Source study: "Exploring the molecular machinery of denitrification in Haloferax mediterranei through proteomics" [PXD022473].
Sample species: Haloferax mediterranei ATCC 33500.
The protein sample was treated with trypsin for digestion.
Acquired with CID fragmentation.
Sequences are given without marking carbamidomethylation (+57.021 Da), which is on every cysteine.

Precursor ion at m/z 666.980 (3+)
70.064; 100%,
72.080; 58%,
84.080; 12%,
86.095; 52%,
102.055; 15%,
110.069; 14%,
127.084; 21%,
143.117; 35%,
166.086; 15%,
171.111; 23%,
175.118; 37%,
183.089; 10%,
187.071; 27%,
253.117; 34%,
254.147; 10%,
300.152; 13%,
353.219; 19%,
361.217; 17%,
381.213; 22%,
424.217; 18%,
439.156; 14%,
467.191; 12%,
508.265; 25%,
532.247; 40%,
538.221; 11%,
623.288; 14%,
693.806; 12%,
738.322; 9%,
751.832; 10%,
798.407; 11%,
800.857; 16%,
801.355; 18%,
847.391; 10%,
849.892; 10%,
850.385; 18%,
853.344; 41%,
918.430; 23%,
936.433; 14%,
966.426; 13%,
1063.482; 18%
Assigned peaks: 70.06: Imm-P | 72.08: Imm-V | 86.10: Imm-L/I | 853.34: y6 | 532.25: y8^2 | 175.12: y1 | 143.12: internal GL-CO | 187.07: b2 | 508.27: y3 | 918.43: b9-H2O | 171.11: internal GL | 381.21: b4-H2O | 1063.48: y8 | 850.39: y14^2 | 801.36: y13^2 13C | 800.86: y13^2 | 102.06: a1 | 439.16: internal DHDA | 936.43: b9 | 623.29: y4 | 110.07: Imm-H | 300.15: b3 | 966.43: y7 | 693.81: y11^2 | 847.39: b8-H2O | 738.32: y5
Suggested sequence: EGLVVDHDAPLDDDWFR
Assignment confidence: very high
Modifications: none
Calculated monoisotopic mass: 1997.9119 Da
Cleavages seen: 11 of 16
Protein: Electron transfer flavoprotein alpha subunit (etfA1, I3R858)
Precursor neutral mass: 1997.918 Da